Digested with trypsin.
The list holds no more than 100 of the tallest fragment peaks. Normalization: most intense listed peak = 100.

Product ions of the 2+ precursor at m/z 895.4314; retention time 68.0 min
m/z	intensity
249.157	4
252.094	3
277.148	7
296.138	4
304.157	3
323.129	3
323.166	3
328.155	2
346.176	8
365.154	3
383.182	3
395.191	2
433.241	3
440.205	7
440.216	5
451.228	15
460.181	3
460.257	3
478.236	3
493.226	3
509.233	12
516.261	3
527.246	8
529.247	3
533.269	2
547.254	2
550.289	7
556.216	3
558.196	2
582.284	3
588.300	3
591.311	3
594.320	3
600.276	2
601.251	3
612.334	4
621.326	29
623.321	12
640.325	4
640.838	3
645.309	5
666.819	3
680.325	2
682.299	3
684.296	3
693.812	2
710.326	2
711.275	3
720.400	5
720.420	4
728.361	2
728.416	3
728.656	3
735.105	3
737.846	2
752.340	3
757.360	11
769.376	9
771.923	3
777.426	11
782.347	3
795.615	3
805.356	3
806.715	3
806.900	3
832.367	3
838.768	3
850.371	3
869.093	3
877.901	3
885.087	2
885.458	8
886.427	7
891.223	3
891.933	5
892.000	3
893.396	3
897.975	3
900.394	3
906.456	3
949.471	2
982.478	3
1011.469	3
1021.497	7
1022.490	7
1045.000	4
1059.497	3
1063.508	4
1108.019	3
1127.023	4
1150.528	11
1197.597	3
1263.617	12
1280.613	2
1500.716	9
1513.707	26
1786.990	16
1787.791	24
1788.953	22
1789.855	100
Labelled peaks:
mz,ion
304.157,y2+
451.228,y3+
550.289,y4+
621.326,y5+
720.400,y6+
777.426,y7+
906.456,y8+
1021.497,y9+
1150.528,y10+
1263.617,y11+
1513.707,y13+
757.360,y13++
277.148,b2+
440.216,b3+
527.246,b4+
640.325,b5+
769.376,b6+
533.269,y4-NH3+
623.321,y11-H2O++
666.819,y12-H2O++
509.233,b4-H2O+
249.157,a2+
612.334,a5+
886.427,precursor-H2O++
1789.855,precursor+
493.226,int. YSIE
Shortlist: {"YLYSIEDEGVAVFER": 0.99}
PTMs: none
Molecular formula: C82H120N18O27
Share of listed intensity explained: 52%
Cleavages seen: 12 of 14
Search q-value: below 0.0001
Neutral mass: 1788.848 Da